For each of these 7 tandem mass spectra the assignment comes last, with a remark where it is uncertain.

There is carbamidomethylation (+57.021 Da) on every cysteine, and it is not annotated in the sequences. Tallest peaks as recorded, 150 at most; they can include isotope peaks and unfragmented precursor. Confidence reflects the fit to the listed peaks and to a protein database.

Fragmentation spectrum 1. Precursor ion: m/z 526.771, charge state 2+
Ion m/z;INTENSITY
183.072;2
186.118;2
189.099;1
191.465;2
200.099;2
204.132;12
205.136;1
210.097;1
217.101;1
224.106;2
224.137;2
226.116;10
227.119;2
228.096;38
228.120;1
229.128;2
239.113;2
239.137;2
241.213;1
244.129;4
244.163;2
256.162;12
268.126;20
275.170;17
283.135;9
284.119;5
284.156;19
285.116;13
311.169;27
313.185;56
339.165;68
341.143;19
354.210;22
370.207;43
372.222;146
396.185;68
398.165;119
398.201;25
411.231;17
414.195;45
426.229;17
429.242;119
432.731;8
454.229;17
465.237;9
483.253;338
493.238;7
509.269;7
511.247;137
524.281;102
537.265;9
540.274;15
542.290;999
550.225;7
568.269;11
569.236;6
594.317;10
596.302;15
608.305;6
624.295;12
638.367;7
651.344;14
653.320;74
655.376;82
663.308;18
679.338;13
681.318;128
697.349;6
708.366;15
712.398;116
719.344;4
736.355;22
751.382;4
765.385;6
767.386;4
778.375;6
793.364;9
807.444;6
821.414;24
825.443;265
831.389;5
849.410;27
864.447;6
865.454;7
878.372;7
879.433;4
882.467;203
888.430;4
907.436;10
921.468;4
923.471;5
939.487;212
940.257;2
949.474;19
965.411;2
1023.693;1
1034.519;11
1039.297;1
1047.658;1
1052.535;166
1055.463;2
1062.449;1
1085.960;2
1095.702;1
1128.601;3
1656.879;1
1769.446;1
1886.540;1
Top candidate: unassigned

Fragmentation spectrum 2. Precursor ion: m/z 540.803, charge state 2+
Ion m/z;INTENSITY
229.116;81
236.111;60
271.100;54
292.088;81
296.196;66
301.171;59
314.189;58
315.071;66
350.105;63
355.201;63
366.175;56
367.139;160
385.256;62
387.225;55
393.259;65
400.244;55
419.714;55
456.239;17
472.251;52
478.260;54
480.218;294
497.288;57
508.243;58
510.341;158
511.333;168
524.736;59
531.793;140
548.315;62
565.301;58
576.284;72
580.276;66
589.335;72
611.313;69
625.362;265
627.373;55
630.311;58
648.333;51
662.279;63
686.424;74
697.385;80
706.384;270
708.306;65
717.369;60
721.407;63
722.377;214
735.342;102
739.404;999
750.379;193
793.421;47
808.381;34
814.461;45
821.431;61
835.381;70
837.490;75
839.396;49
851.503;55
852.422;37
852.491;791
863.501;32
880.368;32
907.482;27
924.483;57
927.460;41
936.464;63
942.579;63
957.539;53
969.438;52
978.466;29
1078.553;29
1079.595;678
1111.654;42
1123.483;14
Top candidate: unidentified

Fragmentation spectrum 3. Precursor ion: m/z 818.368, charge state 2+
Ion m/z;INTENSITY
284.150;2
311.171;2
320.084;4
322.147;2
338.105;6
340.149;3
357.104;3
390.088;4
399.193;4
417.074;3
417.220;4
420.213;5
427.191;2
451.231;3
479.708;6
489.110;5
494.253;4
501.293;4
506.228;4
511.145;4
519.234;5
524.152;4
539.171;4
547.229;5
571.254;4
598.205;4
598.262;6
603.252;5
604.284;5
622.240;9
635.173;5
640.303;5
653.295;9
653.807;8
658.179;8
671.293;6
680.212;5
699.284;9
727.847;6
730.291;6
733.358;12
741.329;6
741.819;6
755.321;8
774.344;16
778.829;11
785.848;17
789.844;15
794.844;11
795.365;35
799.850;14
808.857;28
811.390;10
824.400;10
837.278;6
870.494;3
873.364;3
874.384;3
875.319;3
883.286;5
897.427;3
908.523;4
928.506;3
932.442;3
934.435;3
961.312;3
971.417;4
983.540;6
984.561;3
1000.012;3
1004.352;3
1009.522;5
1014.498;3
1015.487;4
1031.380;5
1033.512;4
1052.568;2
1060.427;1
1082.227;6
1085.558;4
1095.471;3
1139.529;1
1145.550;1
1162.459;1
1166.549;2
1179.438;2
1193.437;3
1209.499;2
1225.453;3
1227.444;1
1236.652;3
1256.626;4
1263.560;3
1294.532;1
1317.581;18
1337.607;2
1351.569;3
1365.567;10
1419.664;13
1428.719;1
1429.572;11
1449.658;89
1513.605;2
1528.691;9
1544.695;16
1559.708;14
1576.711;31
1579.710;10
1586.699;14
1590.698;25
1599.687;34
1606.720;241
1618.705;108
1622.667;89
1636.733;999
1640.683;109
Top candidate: unidentified

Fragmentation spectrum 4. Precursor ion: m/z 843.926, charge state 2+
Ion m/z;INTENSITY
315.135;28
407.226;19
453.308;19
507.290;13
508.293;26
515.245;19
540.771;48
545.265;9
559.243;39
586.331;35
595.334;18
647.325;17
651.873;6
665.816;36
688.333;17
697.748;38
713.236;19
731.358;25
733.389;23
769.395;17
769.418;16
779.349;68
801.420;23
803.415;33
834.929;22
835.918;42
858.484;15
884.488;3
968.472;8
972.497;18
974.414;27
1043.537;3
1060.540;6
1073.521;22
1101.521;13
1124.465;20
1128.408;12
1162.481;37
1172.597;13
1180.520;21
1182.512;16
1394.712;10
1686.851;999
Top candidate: SAVEQLCLAESARPR
Estimated probability: 60%
Other contenders: none
Fragment ions: [(515.245, "b5"), (586.331, "y5"), (769.395, "y7-NH3"), (834.929, "prec-H2O 2+"), (972.497, "b9"), (1101.521, "b10"), (1686.851, "prec")]

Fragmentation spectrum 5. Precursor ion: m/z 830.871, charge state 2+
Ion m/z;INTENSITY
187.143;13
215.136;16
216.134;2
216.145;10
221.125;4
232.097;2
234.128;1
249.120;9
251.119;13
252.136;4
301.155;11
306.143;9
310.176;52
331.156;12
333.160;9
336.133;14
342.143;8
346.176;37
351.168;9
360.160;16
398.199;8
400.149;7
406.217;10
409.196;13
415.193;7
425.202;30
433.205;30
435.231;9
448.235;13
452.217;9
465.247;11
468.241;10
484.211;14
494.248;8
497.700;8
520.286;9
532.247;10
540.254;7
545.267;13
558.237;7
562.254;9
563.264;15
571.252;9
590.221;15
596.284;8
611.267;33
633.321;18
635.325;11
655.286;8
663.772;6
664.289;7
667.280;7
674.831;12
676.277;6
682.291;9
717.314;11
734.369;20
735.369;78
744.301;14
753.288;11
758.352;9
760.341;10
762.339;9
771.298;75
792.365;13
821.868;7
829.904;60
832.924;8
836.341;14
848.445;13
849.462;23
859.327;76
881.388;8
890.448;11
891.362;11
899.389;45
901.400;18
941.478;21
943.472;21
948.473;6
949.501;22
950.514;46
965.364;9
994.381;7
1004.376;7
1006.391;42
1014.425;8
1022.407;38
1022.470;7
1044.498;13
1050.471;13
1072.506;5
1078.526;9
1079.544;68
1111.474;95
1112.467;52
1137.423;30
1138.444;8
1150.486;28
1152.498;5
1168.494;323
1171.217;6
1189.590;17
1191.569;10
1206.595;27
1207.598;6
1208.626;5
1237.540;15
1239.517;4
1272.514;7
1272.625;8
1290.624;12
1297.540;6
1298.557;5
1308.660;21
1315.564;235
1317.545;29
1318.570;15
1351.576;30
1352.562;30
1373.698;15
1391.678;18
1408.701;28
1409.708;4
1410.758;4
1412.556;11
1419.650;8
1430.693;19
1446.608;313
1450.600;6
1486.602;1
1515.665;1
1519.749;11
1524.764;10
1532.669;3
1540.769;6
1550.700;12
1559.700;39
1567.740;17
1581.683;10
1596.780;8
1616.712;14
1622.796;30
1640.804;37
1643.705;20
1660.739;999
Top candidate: no reliable match

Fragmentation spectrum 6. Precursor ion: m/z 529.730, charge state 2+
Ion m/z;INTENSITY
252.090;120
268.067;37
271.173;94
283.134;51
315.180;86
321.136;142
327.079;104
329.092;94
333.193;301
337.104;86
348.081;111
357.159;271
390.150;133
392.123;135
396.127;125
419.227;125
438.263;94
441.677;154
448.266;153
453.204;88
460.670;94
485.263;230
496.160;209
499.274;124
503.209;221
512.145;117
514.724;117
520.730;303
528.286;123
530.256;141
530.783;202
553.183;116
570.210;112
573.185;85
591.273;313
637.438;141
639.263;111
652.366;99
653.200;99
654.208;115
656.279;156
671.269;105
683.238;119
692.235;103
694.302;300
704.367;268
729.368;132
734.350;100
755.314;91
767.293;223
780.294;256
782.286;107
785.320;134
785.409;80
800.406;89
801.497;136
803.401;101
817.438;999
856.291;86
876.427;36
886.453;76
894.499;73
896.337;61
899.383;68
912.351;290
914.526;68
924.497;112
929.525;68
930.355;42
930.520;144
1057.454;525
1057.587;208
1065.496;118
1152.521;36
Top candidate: not identified

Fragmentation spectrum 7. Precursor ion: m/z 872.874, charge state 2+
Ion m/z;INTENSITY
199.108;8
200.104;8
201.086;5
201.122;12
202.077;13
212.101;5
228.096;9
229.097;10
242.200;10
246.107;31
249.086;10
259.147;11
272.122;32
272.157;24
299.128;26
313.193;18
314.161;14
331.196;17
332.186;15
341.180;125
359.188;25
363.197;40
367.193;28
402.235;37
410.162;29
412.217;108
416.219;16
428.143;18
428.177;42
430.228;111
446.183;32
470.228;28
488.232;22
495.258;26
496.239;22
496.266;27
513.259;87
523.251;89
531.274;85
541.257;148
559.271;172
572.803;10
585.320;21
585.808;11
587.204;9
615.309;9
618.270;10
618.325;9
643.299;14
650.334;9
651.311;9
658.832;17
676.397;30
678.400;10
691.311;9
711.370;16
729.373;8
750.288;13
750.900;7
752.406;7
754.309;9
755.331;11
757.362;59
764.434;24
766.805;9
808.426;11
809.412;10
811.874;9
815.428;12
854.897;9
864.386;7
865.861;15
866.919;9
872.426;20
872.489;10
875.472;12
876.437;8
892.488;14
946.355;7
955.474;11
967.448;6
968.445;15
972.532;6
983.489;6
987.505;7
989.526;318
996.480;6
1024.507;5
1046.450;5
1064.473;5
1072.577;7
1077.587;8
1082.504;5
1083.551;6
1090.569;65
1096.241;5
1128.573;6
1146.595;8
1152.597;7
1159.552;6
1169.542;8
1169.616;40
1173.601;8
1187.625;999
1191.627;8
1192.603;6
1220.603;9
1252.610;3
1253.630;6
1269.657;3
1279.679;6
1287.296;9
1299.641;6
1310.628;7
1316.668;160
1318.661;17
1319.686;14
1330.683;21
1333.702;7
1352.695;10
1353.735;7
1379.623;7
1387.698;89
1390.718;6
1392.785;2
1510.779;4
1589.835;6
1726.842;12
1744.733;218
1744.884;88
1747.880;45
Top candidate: no reliable match

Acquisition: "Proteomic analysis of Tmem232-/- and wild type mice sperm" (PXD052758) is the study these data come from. The biological source of the sample is Mus musculus. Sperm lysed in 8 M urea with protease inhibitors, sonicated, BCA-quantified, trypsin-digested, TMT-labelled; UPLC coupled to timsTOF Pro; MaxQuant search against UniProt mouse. The sample was digested using trypsin. These spectra were measured on timsTOF Pro. Peaks come from MaxQuant's processed lists, in which most multiply charged fragments are given as 1+.